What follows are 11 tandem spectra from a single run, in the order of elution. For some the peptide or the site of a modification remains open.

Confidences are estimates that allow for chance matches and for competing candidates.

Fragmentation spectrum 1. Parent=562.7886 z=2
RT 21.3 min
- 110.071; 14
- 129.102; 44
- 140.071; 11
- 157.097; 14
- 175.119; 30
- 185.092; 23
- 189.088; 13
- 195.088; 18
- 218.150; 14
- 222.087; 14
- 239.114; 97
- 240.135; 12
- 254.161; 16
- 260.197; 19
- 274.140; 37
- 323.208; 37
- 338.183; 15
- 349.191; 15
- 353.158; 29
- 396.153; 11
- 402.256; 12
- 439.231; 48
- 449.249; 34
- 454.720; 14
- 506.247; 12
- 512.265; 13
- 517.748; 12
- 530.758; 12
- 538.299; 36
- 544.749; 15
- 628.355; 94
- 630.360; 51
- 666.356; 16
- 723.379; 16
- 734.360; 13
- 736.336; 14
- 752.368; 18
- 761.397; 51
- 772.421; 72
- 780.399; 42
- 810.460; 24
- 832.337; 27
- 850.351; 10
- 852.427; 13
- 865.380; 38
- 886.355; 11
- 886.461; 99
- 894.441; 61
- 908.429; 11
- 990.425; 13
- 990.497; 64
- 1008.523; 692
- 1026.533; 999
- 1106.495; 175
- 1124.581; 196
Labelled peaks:
Imm-H: 110.071
b(2): 239.114
y(2): 260.197
y(6)++: 338.183
b(3): 353.158
y(9)++: 512.265
b(7): 736.336
y(7): 772.421
b(8): 865.380
y(8): 886.461
Best candidate: THNPSQAEKL
Probability correct: 0.90
Modified residues: none
Calculated monoisotopic mass: 1123.5622 Da
Precursor error: +0.4 ppm
Bond coverage: 6 of 9
Precursor neutral mass: 1123.563 Da
Likely interfering peptide: ETNGGQVTYR (2+), giving y(1) 175.119, y(3) 439.231, y(4) 538.299, y(5) 666.356, y(6) 723.379, y(7) 780.399, y(8) 894.441

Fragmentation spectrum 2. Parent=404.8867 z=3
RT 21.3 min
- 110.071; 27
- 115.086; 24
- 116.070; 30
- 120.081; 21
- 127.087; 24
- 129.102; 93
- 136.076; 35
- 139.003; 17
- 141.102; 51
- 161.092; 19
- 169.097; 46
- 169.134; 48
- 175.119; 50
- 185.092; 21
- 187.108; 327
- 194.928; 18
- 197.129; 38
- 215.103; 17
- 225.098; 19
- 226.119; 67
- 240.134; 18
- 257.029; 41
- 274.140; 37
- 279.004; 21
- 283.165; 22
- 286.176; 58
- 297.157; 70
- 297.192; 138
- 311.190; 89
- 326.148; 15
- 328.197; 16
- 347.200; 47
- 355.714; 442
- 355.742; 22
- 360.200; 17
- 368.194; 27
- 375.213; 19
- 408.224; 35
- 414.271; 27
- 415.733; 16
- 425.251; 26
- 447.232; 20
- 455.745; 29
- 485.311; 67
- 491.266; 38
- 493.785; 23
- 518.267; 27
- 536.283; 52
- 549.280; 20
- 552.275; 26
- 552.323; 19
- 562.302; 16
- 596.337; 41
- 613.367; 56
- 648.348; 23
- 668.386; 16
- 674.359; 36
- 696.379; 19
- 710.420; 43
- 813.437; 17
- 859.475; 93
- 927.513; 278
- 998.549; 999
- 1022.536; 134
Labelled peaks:
internal-AP-CO: 141.102
internal-AP: 169.097
y(1): 175.119
a(2): 187.108
b(2): 215.103
y(3): 360.200
y(8)++: 415.733
y(4): 447.232
b(10)++: 455.745
y(10)-NH3++: 491.266
y(5): 518.267
y(7): 674.359
y(8)-NH3: 813.437
y(9): 927.513
y(10): 998.549
Best candidate: DVAPRGVASGQR
Probability correct: 0.99
Modified residues: none
Calculated monoisotopic mass: 1211.6371 Da
Precursor error: +1.0 ppm
Bond coverage: 9 of 11
Precursor neutral mass: 1211.638 Da

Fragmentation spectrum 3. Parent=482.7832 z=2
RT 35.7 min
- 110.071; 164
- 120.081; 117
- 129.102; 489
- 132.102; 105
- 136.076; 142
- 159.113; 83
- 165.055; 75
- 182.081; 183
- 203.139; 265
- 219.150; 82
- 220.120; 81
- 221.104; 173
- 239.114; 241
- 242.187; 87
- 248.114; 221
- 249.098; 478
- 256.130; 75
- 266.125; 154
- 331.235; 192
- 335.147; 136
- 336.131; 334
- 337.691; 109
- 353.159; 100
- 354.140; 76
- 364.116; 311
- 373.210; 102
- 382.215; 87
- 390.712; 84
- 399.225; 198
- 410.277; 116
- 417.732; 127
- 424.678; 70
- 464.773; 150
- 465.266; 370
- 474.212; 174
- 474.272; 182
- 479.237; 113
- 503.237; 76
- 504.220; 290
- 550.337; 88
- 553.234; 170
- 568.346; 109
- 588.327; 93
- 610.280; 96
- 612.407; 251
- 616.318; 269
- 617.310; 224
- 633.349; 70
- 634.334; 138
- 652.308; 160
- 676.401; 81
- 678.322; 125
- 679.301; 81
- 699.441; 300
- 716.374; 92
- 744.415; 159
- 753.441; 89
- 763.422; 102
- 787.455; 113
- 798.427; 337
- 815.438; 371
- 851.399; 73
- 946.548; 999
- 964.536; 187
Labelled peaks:
Imm-H: 110.071
y(1): 132.102
y(2): 203.139
b(2)-H2O: 248.114
b(2)-NH3: 249.098
internal-SPA: 256.130
b(2): 266.125
y(3): 331.235
b(3)-H2O: 335.147
b(3)-NH3: 336.131
b(3): 353.159
internal-PALK: 410.277
prec-NH3++: 474.272
b(5)-H2O: 503.237
b(5)-NH3: 504.220
y(6): 612.407
b(6)-H2O: 616.318
b(6)-NH3: 617.310
b(6): 634.334
y(7): 699.441
b(7)-H2O: 744.415
Best candidate: QHSPALKAI
Probability correct: 0.99
Modified residues: none
Calculated monoisotopic mass: 963.5502 Da
Precursor error: +1.7 ppm
Bond coverage: 5 of 8
Precursor neutral mass: 963.552 Da

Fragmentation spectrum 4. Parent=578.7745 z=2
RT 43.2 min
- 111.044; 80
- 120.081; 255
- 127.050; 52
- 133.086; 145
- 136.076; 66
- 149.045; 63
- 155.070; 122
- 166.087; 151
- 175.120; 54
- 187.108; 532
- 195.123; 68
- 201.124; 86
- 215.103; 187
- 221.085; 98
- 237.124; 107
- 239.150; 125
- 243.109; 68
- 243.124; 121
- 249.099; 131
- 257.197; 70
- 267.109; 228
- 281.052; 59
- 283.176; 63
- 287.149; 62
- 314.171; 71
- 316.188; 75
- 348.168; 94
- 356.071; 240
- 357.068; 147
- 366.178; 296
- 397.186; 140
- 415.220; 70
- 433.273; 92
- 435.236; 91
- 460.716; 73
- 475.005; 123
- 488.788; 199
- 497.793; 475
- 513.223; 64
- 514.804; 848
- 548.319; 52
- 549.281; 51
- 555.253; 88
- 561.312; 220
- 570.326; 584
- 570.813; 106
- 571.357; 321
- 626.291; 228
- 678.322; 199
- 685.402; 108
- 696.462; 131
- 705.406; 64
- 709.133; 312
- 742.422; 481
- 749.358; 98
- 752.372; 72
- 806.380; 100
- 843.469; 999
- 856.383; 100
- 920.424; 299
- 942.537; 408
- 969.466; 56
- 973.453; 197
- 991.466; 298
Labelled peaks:
Imm-F: 120.081
y(1): 166.087
y(2): 237.124
internal-AGN: 243.109
b(2)-H2O: 249.099
b(2): 267.109
b(3)-H2O: 348.168
b(3): 366.178
b(9)++: 460.716
internal-PSQAGN: 555.253
b(6): 678.322
b(7): 749.358
b(8): 806.380
b(9): 920.424
b(10)-H2O: 973.453
b(10): 991.466
Best candidate: EHVPSQAGNAF
Probability correct: 0.99
Modified residues: none
Calculated monoisotopic mass: 1155.5309 Da
Precursor error: +3.1 ppm
Bond coverage: 7 of 10
Precursor neutral mass: 1155.534 Da

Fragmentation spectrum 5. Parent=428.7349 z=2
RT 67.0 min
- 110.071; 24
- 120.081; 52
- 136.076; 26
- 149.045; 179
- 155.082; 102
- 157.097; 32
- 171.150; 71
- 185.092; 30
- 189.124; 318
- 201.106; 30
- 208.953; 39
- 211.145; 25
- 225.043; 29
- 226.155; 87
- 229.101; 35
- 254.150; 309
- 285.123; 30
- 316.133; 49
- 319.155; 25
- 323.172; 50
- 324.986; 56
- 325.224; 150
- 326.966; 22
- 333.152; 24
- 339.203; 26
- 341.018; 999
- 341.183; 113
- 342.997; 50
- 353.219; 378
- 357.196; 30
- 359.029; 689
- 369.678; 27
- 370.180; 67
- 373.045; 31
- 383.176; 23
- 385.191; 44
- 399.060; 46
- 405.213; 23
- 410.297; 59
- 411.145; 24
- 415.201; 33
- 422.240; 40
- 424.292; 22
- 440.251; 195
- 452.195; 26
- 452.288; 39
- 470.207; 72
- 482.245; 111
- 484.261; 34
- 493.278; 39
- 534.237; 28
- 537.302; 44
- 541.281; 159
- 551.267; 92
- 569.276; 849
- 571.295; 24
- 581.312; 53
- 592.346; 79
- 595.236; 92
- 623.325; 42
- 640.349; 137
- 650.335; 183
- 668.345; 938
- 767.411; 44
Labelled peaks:
a(2): 157.097
b(2): 185.092
y(2): 189.124
internal-PGV: 254.150
b(3): 316.133
internal-PGVV: 353.219
internal-PMPG: 383.176
internal-MPGV: 385.191
b(5)-H2O: 452.195
internal-PGVVV: 452.288
b(5): 470.207
internal-PMPGV: 482.245
a(6): 541.281
b(6)-H2O: 551.267
b(6): 569.276
internal-PMPGVV: 581.312
a(7): 640.349
b(7)-H2O: 650.335
b(7): 668.345
b(8): 767.411
Best candidate: SPMPGVVVA
Probability correct: 0.99
Modified residues: none
Calculated monoisotopic mass: 855.4524 Da
Precursor error: +3.3 ppm
Bond coverage: 6 of 8
Precursor neutral mass: 855.455 Da

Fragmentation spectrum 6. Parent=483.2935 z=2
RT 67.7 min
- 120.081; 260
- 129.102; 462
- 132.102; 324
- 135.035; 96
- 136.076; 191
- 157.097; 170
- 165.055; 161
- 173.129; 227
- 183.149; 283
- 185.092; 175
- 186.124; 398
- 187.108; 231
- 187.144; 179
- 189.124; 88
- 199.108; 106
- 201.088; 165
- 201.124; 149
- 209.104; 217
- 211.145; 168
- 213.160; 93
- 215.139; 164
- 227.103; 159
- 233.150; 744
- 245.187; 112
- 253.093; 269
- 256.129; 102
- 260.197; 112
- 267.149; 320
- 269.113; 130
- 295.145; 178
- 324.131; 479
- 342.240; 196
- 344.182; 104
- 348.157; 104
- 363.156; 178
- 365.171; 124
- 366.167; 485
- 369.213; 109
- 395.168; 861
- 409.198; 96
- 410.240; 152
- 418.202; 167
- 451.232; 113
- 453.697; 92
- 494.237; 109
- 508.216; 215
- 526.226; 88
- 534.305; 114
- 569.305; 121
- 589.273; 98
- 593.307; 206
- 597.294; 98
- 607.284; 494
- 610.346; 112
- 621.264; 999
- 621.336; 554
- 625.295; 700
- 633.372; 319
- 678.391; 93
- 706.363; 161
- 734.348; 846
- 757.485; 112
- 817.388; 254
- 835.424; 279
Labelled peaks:
y(1): 132.102
b(2): 209.104
y(2): 260.197
b(3): 324.131
b(5): 494.237
b(6): 593.307
y(7): 757.485
Best candidate: AHDGIVIKI
Probability correct: 0.90
Modified residues: none
Calculated monoisotopic mass: 964.5706 Da
Precursor error: +1.9 ppm
Bond coverage: 6 of 8
Precursor neutral mass: 964.572 Da

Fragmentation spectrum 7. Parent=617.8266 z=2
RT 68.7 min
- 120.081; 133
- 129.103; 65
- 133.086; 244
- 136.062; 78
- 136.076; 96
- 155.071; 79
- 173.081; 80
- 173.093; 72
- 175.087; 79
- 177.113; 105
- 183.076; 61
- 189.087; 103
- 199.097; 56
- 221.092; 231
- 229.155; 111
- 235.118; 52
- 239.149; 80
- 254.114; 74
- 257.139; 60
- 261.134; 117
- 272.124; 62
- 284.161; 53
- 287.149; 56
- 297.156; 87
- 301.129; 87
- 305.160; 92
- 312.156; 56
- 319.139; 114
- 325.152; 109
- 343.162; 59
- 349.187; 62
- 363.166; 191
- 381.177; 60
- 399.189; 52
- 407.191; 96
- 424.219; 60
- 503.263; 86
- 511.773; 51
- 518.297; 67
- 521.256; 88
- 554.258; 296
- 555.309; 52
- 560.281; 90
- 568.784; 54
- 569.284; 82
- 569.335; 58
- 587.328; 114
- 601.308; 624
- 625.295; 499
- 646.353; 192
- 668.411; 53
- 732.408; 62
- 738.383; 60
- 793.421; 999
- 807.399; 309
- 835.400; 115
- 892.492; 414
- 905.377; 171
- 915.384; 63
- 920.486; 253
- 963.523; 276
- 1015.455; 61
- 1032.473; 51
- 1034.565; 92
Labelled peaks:
Imm-F: 120.081
a(2): 173.093
b(2)-H2O: 183.076
b(3)-H2O: 254.114
b(3): 272.124
b(4)-H2O: 325.152
b(4): 343.162
b(5)-H2O: 424.219
y(4): 518.297
y(5): 646.353
y(6): 793.421
y(7): 892.492
y(8): 963.523
y(9): 1034.565
Best candidate: EAAAVFQETLR
Probability correct: 0.99
Modified residues: none
Calculated monoisotopic mass: 1233.6354 Da
Precursor error: +2.7 ppm
Bond coverage: 6 of 10
Precursor neutral mass: 1233.639 Da

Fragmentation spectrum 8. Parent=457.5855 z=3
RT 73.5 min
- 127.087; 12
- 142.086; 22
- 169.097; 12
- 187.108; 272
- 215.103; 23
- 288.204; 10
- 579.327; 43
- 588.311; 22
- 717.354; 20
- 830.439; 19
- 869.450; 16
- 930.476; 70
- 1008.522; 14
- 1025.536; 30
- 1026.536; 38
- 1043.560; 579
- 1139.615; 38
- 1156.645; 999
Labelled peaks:
a(2): 187.108
b(2): 215.103
y(2): 288.204
y(5): 588.311
y(6): 717.354
y(7): 830.439
y(9)-NH3: 1026.536
y(9): 1043.560
y(10)-NH3: 1139.615
y(10): 1156.645
Best candidate: DVIGRIENGERL
Probability correct: 0.99
Modified residues: none
Calculated monoisotopic mass: 1369.7314 Da
Precursor error: +2.4 ppm
Bond coverage: 6 of 11
Precursor neutral mass: 1369.735 Da

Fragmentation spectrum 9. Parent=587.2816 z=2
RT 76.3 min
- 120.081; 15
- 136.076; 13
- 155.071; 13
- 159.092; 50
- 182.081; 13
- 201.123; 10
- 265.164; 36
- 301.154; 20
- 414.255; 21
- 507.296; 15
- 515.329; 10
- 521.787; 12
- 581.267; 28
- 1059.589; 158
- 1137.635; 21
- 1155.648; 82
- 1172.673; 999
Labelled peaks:
Imm-F: 120.081
b(6): 581.267
Best candidate: AHASDVLENAF
Probability correct: 0.60
Precursor neutral mass: 1172.549 Da

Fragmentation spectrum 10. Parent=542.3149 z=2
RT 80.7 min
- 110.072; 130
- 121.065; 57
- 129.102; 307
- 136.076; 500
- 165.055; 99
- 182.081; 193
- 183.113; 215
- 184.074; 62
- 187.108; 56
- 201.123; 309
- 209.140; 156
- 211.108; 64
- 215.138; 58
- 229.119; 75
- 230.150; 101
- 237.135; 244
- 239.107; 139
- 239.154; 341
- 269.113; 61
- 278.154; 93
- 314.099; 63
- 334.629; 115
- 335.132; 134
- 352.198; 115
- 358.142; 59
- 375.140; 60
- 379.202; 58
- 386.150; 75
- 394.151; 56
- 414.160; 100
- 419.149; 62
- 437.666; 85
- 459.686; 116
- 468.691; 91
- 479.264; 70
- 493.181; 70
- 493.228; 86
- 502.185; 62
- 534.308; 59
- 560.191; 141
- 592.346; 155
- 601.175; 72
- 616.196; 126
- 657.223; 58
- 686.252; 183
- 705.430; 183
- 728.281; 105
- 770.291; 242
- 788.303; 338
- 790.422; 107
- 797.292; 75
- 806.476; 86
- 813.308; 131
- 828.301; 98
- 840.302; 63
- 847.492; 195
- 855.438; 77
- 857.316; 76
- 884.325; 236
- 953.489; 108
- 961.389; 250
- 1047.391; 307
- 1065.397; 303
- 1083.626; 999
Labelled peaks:
Imm-H: 110.072
a(2): 209.140
b(2): 237.135
y(2): 278.154
y(3): 379.202
b(4): 479.264
b(5): 592.346
b(6): 705.430
b(7): 806.476
y(7): 847.492
prec: 1083.626
Best candidate: HVIELLTKM
Probability correct: 0.90
Modified residues: none
Calculated monoisotopic mass: 1082.6158 Da
Precursor error: -0.5 ppm
Bond coverage: 5 of 8
Precursor neutral mass: 1082.615 Da

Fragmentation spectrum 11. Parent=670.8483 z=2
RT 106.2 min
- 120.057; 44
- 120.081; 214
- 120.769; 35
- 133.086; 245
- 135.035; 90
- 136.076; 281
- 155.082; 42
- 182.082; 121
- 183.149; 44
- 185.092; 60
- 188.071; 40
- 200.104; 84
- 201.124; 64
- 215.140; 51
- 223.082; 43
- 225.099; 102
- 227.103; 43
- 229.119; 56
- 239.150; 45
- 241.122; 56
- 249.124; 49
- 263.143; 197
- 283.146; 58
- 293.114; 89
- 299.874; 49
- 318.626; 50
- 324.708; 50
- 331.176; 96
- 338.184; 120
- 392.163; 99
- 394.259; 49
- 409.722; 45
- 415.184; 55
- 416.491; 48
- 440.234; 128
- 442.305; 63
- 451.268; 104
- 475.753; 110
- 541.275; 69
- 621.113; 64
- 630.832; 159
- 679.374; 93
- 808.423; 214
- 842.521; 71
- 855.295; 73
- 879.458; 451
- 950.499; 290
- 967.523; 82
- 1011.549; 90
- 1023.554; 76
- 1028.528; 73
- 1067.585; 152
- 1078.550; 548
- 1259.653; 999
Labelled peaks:
b(2): 225.099
y(2): 263.143
b(3): 338.184
b(8)++: 440.234
b(4): 451.268
b(9)++: 475.753
b(6): 679.374
b(7): 808.423
b(8): 879.458
b(9): 950.499
b(10): 1078.550
Best candidate: SHILIDEAAQML
Probability correct: 0.99
Modified residues: none
Calculated monoisotopic mass: 1339.6806 Da
Precursor error: +1.1 ppm
Bond coverage: 8 of 11
Precursor neutral mass: 1339.682 Da

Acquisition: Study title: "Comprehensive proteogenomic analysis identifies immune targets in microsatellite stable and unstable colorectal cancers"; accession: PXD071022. The analysed material came from Homo sapiens. The sample: material: primary tumor tissue (colon); clinical group: colorectal adenocarcinoma; extract: HLA class I peptides (W6/32 immunoprecipitation). No enzymatic digestion preceded the measurement of these peptides. Measured on Orbitrap Ascend.